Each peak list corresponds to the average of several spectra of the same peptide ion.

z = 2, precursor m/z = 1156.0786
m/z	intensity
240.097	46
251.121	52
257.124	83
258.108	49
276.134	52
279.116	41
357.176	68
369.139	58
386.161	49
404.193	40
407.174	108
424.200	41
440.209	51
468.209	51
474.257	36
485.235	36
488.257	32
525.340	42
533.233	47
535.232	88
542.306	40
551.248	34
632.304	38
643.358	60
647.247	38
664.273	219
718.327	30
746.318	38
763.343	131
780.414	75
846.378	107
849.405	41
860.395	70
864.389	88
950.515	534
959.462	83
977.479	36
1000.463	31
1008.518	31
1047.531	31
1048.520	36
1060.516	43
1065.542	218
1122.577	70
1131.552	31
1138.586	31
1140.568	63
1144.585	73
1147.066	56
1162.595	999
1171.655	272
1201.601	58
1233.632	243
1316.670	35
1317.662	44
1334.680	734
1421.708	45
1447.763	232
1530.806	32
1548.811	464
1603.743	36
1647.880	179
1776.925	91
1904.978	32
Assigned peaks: 240.097 (int. QE-H2O), 251.121 (a2), 257.124 (int. QQ), 258.108 (int. QE), 276.134 (int. FQ), 279.116 (b2), 357.176 (int. QEV), 386.161 (int. QQE), 404.193 (int. FQQ), 407.174 (b3), 485.235 (int. QQEV), 533.233 (int. FQQE), 535.232 (b4), 542.306 (y5), 643.358 (y6), 647.247 (b5-NH3), 664.273 (b5), 746.318 (b6-NH3), 763.343 (b6), 780.414 (y7), 846.378 (b7-H2O), 864.389 (b7), 950.515 (y9), 959.462 (b8-H2O), 977.479 (b8), 1008.518 (y19-NH3^2), 1047.531 (b19^2), 1048.520 (y10-NH3), 1060.516 (b9-H2O), 1065.542 (y10), 1131.552 (b10-H2O), 1144.585 (y11-H2O), 1147.066 (precursor-H2O^2), 1162.595 (y11), 1233.632 (y12), 1316.670 (y13-H2O), 1317.662 (y13-NH3), 1334.680 (y13), 1447.763 (y14), 1530.806 (y15-H2O), 1548.811 (y15), 1647.880 (y16), 1776.925 (y17), 1904.978 (y18)
Top hit: MFQQEVTITAPN[Deamidated]GLHTRPAAQ, secure
PTMs: deamidation on N12 | Calculated monoisotopic mass: 2310.1427 Da | Bonds covered: 15 of 20 | Protein: Phosphocarrier protein HPr (ptsH, P0AA04) | Residues: 1-21 | Species: Escherichia coli | Order not fixed by the main ion series: M1-F2, G13-L14, R17-A19, A20-Q21

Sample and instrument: Sample species: Escherichia coli. Fragmentation was done with HCD.